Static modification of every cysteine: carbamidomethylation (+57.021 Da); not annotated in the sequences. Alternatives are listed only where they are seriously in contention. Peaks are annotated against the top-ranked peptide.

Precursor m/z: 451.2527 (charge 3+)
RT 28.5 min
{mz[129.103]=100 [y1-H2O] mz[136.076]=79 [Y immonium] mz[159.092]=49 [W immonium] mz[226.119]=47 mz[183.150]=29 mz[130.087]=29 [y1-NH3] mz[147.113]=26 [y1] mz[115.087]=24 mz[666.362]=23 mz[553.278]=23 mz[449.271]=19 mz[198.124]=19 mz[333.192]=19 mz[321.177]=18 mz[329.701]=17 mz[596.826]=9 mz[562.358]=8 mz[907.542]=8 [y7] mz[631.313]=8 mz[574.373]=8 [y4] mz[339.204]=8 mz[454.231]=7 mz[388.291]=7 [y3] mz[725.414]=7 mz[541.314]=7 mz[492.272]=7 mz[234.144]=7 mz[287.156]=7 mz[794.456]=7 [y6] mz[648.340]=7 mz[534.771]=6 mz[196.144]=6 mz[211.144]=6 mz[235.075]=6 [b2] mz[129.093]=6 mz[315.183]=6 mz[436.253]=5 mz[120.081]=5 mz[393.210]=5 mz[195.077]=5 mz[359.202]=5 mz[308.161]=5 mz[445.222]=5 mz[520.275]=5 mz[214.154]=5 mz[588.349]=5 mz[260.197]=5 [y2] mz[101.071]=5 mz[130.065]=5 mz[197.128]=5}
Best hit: M[Oxidation]SPILGYWKIK (confident)
PTMs: oxidation on M1; Calculated monoisotopic mass: 1350.7370 Da; Share of listed intensity explained: 44%; Bond coverage: 7 of 10; Protein match: Glutathione S-transferase class-mu 26 kDa isozyme (P08515); Protein positions: 1-11; Organism: Schistosoma japonicum

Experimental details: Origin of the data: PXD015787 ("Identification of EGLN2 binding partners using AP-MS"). The material is from Homo sapiens. The study seeks substrates of the prolyl hydroxylase EglN2 in triple negative breast cancer by trapping enzyme-substrate complexes with DMOG (plus hypoxia) treatment. GST-control or GST-EglN2 pull-downs from HIF-1α-depleted breast cancer cells, under normoxia or hypoxia + DMOG, were analysed by LC-MS/MS to find binding partners. The protease here was trypsin. The instrument was Q Exactive, and the fragmentation method was HCD.